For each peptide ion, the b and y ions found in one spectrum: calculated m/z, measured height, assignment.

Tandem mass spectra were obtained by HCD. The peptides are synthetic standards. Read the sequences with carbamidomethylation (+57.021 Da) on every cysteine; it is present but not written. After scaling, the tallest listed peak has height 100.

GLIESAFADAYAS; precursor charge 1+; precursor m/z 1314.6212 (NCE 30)
284.197 87 b3
413.239 51 b4
500.271 20 b5
571.309 100 b6
718.377 65 b7
789.414 46 b8
904.441 43 b9
975.478 34 b10

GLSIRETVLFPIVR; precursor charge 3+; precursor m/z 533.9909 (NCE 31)
171.113 5 b2
175.119 7 y1
242.666 31 y4++
274.187 5 y2
316.200 7 y5++
387.271 9 y3
428.748 3 b8++
484.324 100 y4
527.330 1 b5
615.372 2 y10++
631.393 35 y5
656.373 1 b6
671.914 3 y11++
715.430 50 y12++
744.477 19 y6
757.420 10 b7
843.545 2 y7
856.489 33 b8
969.573 30 b9
1116.641 6 b10

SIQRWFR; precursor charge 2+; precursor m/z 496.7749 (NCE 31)
175.119 100 y1
201.123 38 b2
322.187 17 y2
329.182 3 b3
332.688 2 y4++
396.717 12 y5++
453.259 8 y6++
485.283 28 b4
508.267 40 y3
671.362 20 b5
792.426 6 y5
818.431 46 b6

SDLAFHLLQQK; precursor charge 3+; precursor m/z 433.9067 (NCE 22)
147.113 3 y1
203.066 30 b2
275.171 2 y2
316.150 5 b3
383.732 15 y6++
403.230 3 y3
457.266 28 y7++
492.785 50 y8++
516.314 8 y4
549.327 100 y9++
606.840 28 y10++
629.398 11 y5
766.457 6 y6
913.525 3 y7

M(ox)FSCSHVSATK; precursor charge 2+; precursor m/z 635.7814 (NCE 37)
147.113 60 y1
248.160 60 y2
295.111 59 b2
319.198 28 y3
382.143 21 b3
406.230 84 y4
445.213 9 y8++
488.729 23 y9++
505.298 47 y5
562.264 6 y10++
642.357 30 y6
766.265 17 b6
889.420 48 y8
976.452 100 y9
1123.520 19 y10

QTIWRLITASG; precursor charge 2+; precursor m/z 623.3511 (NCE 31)
163.071 100 y2
230.114 29 b2
234.108 19 y3
335.156 19 y4
343.198 10 b3
399.735 10 b6++
456.277 13 b7++
506.801 10 b8++
542.319 5 b9++
685.378 10 b5
717.425 22 y7
798.462 11 b6
903.505 56 y8
911.546 36 b7
1012.594 16 b8
1016.589 56 y9
1083.631 19 b9
1117.636 11 y10

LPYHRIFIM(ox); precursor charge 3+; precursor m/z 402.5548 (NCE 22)
166.053 37 y1
211.144 4 b2
279.137 6 y2
334.187 2 b5++
390.729 6 b6++
416.729 6 y6++
426.206 1 y3
464.264 59 b7++
498.260 12 y7++
520.806 64 b8++
546.787 100 y8++
667.367 4 b5
695.391 2 y5
832.450 6 y6
927.520 12 b7
995.513 1 y7

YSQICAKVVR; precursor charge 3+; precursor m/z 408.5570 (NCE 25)
175.119 5 y1
251.103 8 b2
274.187 4 y2
366.713 12 y6++
373.256 5 y3
423.255 24 y7++
487.284 19 y8++
501.351 4 y4
530.800 100 y9++
572.388 8 y5
732.419 17 y6
845.503 10 y7

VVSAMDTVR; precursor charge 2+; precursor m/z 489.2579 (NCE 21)
199.144 35 b2
286.176 4 b3
357.213 1 b4
375.235 1 y3
390.189 3 y7++
439.724 3 y8++
488.254 1 b5
490.262 6 y4
621.302 8 y5
692.340 7 y6
779.372 100 y7
878.440 5 y8

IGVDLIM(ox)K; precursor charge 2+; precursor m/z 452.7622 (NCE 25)
147.113 3 y1
171.113 24 b2
270.181 5 b3
294.148 11 y2
367.709 7 y6++
385.208 6 b4
407.232 8 y3
498.292 3 b5
520.316 11 y4
635.343 37 y5
734.412 28 y6
791.433 100 y7

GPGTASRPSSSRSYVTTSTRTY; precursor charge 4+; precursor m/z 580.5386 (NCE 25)
155.081 12 b2
182.081 1 y1
212.103 4 b3
313.151 3 b4
314.158 1 y5++
384.188 2 b5
531.266 1 b16+++
540.278 2 y4
627.310 3 y5
645.989 12 y17+++
669.668 29 y18+++
703.350 16 y19+++
722.358 100 y20+++
728.357 2 y6
745.871 1 b15++
796.395 1 b16++
846.913 2 y15++

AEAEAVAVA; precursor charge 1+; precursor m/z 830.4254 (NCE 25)
189.123 2 y2
201.087 6 b2
272.124 16 b3
359.229 2 y4
401.167 12 b4
430.266 2 y5
472.204 32 b5
571.272 65 b6
642.309 100 b7
741.378 41 b8

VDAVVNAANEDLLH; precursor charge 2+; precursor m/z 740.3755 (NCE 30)
156.077 15 y1
215.103 31 b2
269.161 10 y2
286.140 100 b3
382.245 6 y3
385.208 43 b4
484.277 4 b5
497.272 6 y4
598.320 2 b6
626.314 4 y5
669.357 3 b7
811.394 21 y7
882.432 15 y8
996.474 39 y9
1095.543 36 y10
1194.611 4 y11
1265.648 2 y12

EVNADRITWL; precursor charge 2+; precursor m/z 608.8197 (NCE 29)
132.102 28 y1
229.118 25 b2
318.181 45 y2
343.161 7 b3
419.229 4 y3
450.233 2 b8++
494.764 1 y8++
543.272 2 b9++
685.326 8 b6
688.414 8 y5
798.410 12 b7
803.441 30 y6
874.478 32 y7
899.458 51 b8
988.521 100 y8
1085.537 11 b9
1087.589 2 y9